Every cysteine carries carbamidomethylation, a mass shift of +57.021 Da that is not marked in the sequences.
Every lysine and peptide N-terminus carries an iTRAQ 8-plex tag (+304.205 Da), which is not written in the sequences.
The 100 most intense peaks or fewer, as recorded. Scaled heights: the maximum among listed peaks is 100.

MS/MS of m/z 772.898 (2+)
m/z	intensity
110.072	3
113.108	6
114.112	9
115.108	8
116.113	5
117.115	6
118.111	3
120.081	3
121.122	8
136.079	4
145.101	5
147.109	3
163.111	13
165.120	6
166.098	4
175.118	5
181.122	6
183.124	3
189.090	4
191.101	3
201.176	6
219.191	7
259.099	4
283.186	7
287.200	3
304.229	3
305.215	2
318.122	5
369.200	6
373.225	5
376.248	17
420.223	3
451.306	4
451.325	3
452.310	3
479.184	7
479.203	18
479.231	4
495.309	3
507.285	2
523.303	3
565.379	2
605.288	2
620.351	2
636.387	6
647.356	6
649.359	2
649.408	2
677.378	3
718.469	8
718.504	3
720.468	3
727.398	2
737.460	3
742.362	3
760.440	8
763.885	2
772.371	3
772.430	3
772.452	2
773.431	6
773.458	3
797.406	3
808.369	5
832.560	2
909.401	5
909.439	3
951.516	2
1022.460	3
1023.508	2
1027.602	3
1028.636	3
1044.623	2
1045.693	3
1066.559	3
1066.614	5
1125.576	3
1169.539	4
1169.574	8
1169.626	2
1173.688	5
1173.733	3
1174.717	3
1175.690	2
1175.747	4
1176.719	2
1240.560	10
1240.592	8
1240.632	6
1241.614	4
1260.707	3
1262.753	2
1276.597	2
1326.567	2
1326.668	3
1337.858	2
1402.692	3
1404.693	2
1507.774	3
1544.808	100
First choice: AFLTTLDGSCR
Confidence in the match: 90%
Mods: only the fixed ones | Calculated monoisotopic mass: 1543.7971 Da | Matched intensity: 41% | Bond coverage: 5 of 10 | Precursor neutral mass: 1543.781 Da
Fragment ions: 1544.808 (precursor), 479.203 (y4), 376.248 (b1), 114.112 (reporter ion), 115.108 (reporter ion), 1169.574 (y10), 121.122 (reporter ion), 113.108 (reporter ion), 117.115 (reporter ion), 808.369 (y7), 116.113 (reporter ion), 175.118 (y1), 1066.614 (b7), 909.401 (y8), 318.122 (y2-NH3), 737.460 (b4), 118.111 (reporter ion), 305.215 (tag ion)

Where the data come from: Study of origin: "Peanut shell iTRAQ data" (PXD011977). Origin (species): Arachis hypogaea. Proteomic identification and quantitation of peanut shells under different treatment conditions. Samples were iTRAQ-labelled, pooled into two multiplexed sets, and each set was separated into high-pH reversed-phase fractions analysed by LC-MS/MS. Proteins were digested with trypsin. The instrument was TripleTOF 5600.